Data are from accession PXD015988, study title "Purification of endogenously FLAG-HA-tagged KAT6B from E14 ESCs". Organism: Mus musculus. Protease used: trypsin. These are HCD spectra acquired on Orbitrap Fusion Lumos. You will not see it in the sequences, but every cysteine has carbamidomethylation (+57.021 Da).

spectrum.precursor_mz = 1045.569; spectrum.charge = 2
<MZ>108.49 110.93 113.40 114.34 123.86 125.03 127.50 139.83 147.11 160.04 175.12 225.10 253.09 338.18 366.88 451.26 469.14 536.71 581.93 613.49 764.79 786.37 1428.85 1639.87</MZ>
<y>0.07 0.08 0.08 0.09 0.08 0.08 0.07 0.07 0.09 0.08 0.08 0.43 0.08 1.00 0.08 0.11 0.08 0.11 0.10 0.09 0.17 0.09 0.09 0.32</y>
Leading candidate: SHILPQPMVVADLLGDSAVK
Certainty: 60%
Neutral mass: 2089.123 Da
Fragment assignments: {"147.11": "y1", "1639.87": "y16", "225.10": "b2", "338.18": "b3", "451.26": "b4"}